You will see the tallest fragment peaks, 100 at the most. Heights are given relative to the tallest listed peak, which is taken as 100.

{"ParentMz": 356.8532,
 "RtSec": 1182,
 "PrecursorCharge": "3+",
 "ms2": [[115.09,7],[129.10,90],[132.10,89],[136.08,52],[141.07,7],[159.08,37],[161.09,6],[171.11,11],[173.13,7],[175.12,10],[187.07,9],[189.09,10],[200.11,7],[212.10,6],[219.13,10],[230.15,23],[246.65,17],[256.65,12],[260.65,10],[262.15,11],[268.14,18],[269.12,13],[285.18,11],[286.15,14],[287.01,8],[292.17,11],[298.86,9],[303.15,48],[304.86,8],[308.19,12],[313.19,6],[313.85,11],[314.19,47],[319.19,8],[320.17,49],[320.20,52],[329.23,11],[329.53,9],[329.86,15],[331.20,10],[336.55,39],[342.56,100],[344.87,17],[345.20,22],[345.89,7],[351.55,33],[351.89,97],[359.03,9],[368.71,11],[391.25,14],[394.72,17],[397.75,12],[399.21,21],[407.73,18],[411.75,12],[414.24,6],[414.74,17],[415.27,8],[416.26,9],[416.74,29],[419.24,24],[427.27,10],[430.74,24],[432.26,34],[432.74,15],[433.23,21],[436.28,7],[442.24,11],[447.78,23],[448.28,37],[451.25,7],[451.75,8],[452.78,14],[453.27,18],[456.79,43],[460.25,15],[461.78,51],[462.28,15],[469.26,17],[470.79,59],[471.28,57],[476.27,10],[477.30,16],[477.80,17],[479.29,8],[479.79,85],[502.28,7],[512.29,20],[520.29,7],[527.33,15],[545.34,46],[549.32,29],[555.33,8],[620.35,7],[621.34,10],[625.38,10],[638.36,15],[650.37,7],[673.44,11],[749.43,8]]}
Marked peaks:
y1 +R	175.12
y2 +S	262.15
y3 +H	399.21
y3^2+	200.11
y4 +L	512.29
y4^2+	256.65
y5 +I	625.38
y5^2+	313.19
b2 +DA	187.07
y6-18^2+	368.71
y7-18^2+	432.74
y7-17^2+	433.23
a2	159.08
Leading candidate: DAQEILHSR
Reliability: 90%
Formula: C44H73N15O16 | Calculated mass: 1067.5360 Da | Error: +1.7 ppm | Bond coverage: 6 of 8 | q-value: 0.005 | From protein: Protein transport protein Sec23A (SEC23A, Q15436) | Residues: 691-699 | Protein's organism: Homo sapiens | Order not fixed by the main ion series: D1-A2, Q3-E4
Another precursor seems to contribute: YRVTTKTSL, 3+, precursor 356.87. Ions: y1 132.10, y2 219.13, b2 320.17, b3 419.24, y4 448.28, b4 520.29, y5 549.32, b5 621.34, y6 650.37, b6 749.43

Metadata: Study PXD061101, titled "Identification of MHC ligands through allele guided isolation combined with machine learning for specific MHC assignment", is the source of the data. Species sampled: Homo sapiens. The study tests how the acetonitrile concentration used to elute MHC class I ligands from C18 cartridges changes which ligands are recovered, including modified peptides and allele-specific ligands. Immunoprecipitated MHC eluates from one cell line lysate were split and eluted with 5%, 20%, 35%, 50% acetonitrile or a sequential mix. The data also support a new MHC class I ligand prediction algorithm. W6/32 immunoprecipitation of MHC class I from CHAPS lysates, TFA elution, split onto C18 Sep-Pak with 5/20/35/50% ACN or sequential elution, C18 desalting; nanoLC (EASY-nLC 1200, C18-AQ, 44 min) on Orbitrap Exploris 480 / Q Exactive, DDA. No digest: the peptides were measured without adding a protease. Fragmentation technique: HCD.